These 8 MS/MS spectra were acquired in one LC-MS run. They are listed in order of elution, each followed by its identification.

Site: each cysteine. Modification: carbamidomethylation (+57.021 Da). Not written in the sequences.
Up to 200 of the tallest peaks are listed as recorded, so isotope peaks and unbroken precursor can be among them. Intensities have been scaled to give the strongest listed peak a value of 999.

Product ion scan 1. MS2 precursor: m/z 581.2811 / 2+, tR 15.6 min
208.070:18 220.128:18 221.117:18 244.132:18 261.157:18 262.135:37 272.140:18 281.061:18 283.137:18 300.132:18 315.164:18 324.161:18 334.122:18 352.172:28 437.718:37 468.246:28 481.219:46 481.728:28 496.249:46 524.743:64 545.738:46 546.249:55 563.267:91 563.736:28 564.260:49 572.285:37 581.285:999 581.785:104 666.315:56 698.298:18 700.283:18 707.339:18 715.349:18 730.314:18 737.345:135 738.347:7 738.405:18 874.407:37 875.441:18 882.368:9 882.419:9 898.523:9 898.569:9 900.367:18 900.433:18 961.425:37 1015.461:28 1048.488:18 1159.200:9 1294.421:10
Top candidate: LSSHATTMADK [almost certain]
Modifications: none | Measured neutral mass: 1160.548 Da
Assigned peaks: prec(2+) (581.285) | y7 (737.345) | prec(2+)+i (581.785) | y10(2+) (524.743) | y6 (666.315) | b5 (496.249) | y9(2+) (481.219) | y2 (262.135) | prec-18(2+) (572.285) | y8 (874.407) | y9 (961.425) | b10 (1015.461) | y2-18 (244.132) | y5(2+) (283.137) | y3-18 (315.164) | b9 (900.433) | y10 (1048.488) | b9-18 (882.419) | y7+i (738.347)

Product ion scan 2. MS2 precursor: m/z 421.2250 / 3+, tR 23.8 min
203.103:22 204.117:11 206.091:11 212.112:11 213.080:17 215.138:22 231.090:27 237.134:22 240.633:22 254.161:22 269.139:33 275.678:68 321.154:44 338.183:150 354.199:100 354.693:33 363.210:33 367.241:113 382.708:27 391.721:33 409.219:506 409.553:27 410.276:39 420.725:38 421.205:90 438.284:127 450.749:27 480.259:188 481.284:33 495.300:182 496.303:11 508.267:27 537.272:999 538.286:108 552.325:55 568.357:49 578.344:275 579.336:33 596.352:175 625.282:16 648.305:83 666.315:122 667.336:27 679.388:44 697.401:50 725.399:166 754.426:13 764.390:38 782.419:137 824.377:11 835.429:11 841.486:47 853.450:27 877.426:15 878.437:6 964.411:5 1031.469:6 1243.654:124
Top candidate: RPIAGTEGAAYR [almost certain]
Modifications: none | Measured neutral mass: 1260.653 Da
Assigned peaks: y5 (537.272) | y3 (409.219) | b6-18 (578.344) | y4 (480.259) | b5 (495.300) | b6 (596.352) | b7 (725.399) | y2 (338.183) | b8 (782.419) | b4 (438.284) | y6 (666.315) | b3 (367.241) | b7-18(2+) (354.199) | y6-18 (648.305) | a7 (697.401) | a6 (568.357) | y2-17 (321.154) | b8-18 (764.390) | y5(2+) (269.139) | b7-17(2+) (354.693) | b6-17 (579.336) | b8-18(2+) (382.708) | b9 (853.450) | b2-17 (237.134) | y4(2+) (240.633) | b2 (254.161) | y9-18 (877.426) | a8 (754.426) | b5+i (496.303) | y8 (824.377) | b9-18 (835.429) | y9-18+i (878.437)

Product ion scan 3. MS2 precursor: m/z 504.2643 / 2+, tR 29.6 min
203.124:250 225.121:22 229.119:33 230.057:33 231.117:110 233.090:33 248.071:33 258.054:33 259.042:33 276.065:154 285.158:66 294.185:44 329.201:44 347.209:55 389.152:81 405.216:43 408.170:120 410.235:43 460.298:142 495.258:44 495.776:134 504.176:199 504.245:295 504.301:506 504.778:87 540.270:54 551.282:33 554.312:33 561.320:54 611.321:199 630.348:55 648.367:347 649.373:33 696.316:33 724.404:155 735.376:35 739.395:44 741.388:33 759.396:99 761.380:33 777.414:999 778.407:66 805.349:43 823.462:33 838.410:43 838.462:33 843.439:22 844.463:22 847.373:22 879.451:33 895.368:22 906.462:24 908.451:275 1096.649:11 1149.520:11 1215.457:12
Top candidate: VMESTLTAR [highly likely]
Modifications: none | Measured neutral mass: 1006.514 Da
Assigned peaks: y7 (777.414) | y6 (648.367) | y8 (908.451) | a2 (203.124) | b2 (231.117) | y7-18 (759.396) | y6-18 (630.348) | y3 (347.209) | prec-18(2+) (495.258) | y6+i (649.373)

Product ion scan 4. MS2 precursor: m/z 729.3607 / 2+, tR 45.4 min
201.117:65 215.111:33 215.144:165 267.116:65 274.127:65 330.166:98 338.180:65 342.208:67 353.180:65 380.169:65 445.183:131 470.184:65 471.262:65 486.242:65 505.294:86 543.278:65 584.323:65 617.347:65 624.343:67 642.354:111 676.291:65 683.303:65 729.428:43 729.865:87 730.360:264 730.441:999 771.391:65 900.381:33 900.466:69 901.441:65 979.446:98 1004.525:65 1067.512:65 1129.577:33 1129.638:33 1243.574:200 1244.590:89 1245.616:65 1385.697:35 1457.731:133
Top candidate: TIDDLEEHLSSAK [highly likely]
Modifications: none | Measured neutral mass: 1456.707 Da
Assigned peaks: y11 (1243.574) | b4 (445.183) | y6 (642.354) | b3 (330.166) | y5 (505.294) | y6-18 (624.343) | HLS internal (338.180) | y7 (771.391)

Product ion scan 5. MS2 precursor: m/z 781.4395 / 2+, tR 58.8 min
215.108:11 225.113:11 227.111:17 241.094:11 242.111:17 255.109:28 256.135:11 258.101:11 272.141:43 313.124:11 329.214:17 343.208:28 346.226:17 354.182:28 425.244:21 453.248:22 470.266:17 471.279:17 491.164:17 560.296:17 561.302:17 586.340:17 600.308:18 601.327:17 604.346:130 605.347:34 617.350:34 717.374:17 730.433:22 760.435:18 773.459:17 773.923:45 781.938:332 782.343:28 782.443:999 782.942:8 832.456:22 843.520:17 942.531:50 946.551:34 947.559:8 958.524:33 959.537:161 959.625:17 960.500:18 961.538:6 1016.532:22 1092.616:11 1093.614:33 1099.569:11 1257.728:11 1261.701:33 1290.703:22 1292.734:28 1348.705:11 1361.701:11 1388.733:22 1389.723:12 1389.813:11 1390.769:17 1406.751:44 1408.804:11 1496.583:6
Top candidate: RDVVFLIDGTTAVR [highly likely]
Modifications: none | Measured neutral mass: 1560.864 Da
Assigned peaks: y6 (604.346) | b2 (272.141) | b5 (617.350) | y6+i (605.347) | b8 (958.524) | b2-17 (255.109) | a3 (343.208) | b3-17 (354.182) | b6 (730.433) | y13-17 (1388.733) | b4-17 (453.248) | y8 (832.456) | b5-17 (600.308) | b7 (843.520) | b4 (470.266) | y6-18 (586.340) | y10 (1092.616) | b10-17 (1099.569)

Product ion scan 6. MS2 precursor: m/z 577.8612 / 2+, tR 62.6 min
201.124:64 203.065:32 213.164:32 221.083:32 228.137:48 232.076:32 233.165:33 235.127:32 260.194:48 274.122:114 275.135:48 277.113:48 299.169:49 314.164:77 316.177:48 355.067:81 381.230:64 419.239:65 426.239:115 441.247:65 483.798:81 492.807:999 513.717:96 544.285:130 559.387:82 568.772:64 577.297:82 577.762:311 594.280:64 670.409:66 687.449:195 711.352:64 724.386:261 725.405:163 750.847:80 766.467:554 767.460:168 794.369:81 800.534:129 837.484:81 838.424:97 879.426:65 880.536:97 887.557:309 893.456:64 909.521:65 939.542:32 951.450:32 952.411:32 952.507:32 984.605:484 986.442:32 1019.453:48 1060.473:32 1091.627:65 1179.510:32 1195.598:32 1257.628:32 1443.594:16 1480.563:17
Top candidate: AVPSIQSLVIK [almost certain]
Modifications: none | Measured neutral mass: 1153.708 Da
Assigned peaks: y9(2+) (492.807) | y9 (984.605) | y8 (887.557) | y6 (687.449) | y7 (800.534) | y5 (559.387) | y9-18(2+) (483.798) | y6-17 (670.409) | y2 (260.194)

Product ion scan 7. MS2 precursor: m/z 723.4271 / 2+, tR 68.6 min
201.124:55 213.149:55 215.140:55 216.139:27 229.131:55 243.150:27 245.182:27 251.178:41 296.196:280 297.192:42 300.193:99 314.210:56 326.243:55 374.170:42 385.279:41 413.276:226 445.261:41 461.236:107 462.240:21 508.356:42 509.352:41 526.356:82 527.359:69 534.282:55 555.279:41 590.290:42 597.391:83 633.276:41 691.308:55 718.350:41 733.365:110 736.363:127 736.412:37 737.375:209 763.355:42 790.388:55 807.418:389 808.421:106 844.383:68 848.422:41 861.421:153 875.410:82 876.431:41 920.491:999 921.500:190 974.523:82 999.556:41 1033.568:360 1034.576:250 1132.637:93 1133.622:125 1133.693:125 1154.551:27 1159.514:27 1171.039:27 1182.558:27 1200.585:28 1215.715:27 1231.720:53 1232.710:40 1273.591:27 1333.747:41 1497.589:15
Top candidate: ITVVIIAFQSQAR [almost certain]
Modifications: none | Measured neutral mass: 1444.840 Da
Assigned peaks: y8 (920.491) | y7 (807.418) | y9 (1033.568) | b3-18 (296.196) | y9+i (1034.576) | b4 (413.276) | y8+i (921.500) | y6 (736.363) | y7+i (808.421) | TVV internal (300.193) | y10 (1132.637) | b5 (526.356) | b3 (314.210) | TV internal (201.124) | b2 (215.140) | y2-17 (229.131) | VII internal (326.243) | y7-17 (790.388) | y11 (1231.720) | b5-18 (508.356) | a4 (385.279) | y6-18 (718.350)

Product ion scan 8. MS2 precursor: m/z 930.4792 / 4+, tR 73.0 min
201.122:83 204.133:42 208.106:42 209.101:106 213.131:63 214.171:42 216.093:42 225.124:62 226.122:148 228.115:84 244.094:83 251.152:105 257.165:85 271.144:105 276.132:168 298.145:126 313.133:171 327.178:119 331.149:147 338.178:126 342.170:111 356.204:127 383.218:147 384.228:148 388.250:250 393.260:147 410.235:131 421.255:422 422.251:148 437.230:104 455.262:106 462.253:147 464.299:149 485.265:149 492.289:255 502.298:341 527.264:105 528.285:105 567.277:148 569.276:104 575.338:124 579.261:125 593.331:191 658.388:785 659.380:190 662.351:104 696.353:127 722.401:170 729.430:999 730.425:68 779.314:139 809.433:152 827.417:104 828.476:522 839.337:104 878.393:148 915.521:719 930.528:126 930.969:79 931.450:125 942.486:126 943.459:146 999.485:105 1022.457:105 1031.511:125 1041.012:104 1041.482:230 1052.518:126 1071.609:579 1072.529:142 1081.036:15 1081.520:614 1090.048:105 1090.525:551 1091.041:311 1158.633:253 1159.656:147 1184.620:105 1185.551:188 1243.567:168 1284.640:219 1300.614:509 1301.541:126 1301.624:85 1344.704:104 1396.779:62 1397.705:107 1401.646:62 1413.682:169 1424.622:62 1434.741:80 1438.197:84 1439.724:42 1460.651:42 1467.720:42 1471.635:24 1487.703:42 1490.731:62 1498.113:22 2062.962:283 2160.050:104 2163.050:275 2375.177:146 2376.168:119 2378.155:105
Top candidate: LGIHATSFNGWVLGEHGDTSVPVWSGVSVAGVNLQK [highly likely]
Modifications: none | Measured neutral mass: 3717.888 Da
Assigned peaks: y7 (729.430) | y6 (658.388) | y9 (915.521) | b21-17(2+) (1081.520) | y11 (1071.609) | y8 (828.476) | b4 (421.255) | y4 (502.298) | b20-17 (2062.962) | b5 (492.289) | y12 (1158.633) | y3 (388.250) | b6 (593.331) | y14(2+) (722.401) | b8-18 (809.433) | y4-17 (485.265) | a5 (464.299) | a4 (393.260) | b23 (2375.177) | b20-18(2+) (1031.511) | b6-18 (575.338) | b23+i (2376.168) | VNLQ internal (455.262) | HA internal (209.101) | IH internal (251.152) | b21(2+) (1090.048) | b7-18 (662.351) | y13 (1344.704) | y28-17(2+) (1438.197) | b21-18(2+) (1081.036)

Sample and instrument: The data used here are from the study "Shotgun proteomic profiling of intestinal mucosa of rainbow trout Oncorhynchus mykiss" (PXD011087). Source species: Oncorhynchus mykiss. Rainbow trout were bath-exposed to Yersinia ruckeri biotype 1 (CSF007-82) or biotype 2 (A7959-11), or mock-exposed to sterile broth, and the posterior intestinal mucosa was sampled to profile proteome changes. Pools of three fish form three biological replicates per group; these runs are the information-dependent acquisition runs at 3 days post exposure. Posterior intestinal mucosa scraped, pooled from 3 fish, lysed in urea/thiourea/CHAPS buffer, FASP digestion with trypsin/Lys-C, iRT peptides spiked; microflow C18 LC on TripleTOF 5600+, information-dependent acquisition (Top-40) for library, SWATH for quantification. Digestion: trypsin. Mass spectrometer: TripleTOF 5600.